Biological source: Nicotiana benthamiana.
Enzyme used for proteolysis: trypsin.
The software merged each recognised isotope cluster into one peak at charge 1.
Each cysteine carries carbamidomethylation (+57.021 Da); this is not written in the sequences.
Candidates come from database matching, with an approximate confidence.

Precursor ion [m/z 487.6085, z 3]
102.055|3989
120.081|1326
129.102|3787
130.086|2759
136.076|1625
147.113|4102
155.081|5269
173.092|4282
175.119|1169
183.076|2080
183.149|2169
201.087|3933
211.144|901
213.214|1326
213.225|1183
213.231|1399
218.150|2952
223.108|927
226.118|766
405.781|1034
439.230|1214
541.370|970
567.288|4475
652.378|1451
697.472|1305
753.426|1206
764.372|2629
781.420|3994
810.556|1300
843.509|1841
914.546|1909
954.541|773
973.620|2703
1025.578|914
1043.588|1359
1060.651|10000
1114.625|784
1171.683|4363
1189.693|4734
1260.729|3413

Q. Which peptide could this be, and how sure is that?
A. EAAESYIRPLLAK
ID confidence: very strong

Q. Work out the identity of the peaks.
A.
mz,ion
102.055,a1
129.102,y1-H2O
130.086,y1-NH3
136.076,Imm-Y
147.113,y1
173.092,a2
183.076,b2-H2O
183.149,int PL-CO
201.087,b2
211.144,int PL
218.150,y2
405.781,y7^2+
541.370,y5
697.472,y6
810.556,y7
973.620,y8
1060.651,y9
1171.683,y10-H2O
1189.693,y10
1260.729,y11

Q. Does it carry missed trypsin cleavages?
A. None.